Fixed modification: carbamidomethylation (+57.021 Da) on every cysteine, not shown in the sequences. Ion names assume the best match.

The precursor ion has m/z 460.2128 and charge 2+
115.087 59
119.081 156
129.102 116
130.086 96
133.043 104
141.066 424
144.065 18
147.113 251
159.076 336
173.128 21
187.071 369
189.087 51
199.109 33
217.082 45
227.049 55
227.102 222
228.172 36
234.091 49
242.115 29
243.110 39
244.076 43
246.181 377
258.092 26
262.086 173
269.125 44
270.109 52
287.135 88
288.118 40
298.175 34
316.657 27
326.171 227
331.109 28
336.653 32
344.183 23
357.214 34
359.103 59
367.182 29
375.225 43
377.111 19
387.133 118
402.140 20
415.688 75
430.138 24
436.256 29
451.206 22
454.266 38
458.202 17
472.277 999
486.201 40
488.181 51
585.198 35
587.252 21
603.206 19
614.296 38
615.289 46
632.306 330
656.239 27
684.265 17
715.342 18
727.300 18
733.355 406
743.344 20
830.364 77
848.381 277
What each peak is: 129.102 y1-H2O; 130.086 y1-NH3; 133.043 C(cam) immonium; 147.113 y1; 159.076 a2; 187.071 b2; 189.087 internal-DT-CO; 199.109 internal-PE-CO; 217.082 internal-DT; 227.102 internal-PE; 228.172 y2-H2O; 234.091 internal-TC-CO; 244.076 internal-TC-H2O; 246.181 y2; 258.092 internal-CP; 262.086 internal-TC; 270.109 b3-H2O; 288.118 b3; 316.657 y5(2+); 326.171 internal-PEV; 357.214 y3-H2O; 359.103 internal-DTC-H2O; 367.182 y6(2+); 375.225 y3; 377.111 internal-DTC; 387.133 internal-CPE; 415.688 y7-H2O(2+); 430.138 b4-H2O; 451.206 precursor-H2O(2+); 454.266 y4-H2O; 472.277 y4; 486.201 internal-CPEV; 488.181 internal-TCPE; 614.296 y5-H2O; 632.306 y5; 656.239 b6-H2O; 715.342 y6-H2O; 733.355 y6; 830.364 y7-H2O; 848.381 y7
Likeliest peptide: ADTCPEVK, probability 99%
PTMs: only the fixed ones
Calculated mass: 918.4117 Da
Precursor mass error: -0.7 ppm
Matched intensity: 81%
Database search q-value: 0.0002
Precursor neutral mass: 918.411 Da

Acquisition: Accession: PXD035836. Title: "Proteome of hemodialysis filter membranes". The sample was prepared from Homo sapiens. The peptides result from digestion with trypsin. Fragmentation type: HCD.